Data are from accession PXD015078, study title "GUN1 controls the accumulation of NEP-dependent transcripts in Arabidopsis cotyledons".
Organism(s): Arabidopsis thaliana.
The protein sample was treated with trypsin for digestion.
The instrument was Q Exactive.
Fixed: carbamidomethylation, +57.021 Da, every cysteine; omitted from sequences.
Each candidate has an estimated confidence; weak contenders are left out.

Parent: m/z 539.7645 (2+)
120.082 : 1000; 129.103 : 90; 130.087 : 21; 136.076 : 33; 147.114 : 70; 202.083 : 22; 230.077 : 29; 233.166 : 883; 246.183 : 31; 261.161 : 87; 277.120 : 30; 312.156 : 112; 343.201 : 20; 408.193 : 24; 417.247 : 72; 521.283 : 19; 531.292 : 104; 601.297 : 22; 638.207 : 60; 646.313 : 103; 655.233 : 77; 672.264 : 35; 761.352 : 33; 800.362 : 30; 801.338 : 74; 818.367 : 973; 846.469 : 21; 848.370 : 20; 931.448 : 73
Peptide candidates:
1. FIGDDNGNVK, very high, 99%
Modified residues: none | Monoisotopic mass: 1077.5091 Da | Error: +5.0 ppm | Explained intensity: 89% | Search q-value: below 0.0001 | Neutral mass: 1077.514 Da
Annotated peaks: 120.08 (immonium F) | 818.37 (y(8)+) | 233.17 (a(2)+) | 531.29 (y(5)+) | 646.31 (y(6)+) | 129.10 (y(1)-H2O+) | 261.16 (b(2)+) | 801.34 (y(8)-NH3+) | 931.45 (y(9)+) | 417.25 (y(4)+) | 147.11 (y(1)+) | 761.35 (y(7)+) | 246.18 (y(2)+) | 800.36 (y(8)-H2O+) | 230.08 (int DN) | 202.08 (int DN-CO) | 130.09 (y(1)-NH3+) | 343.20 (y(3)-NH3+)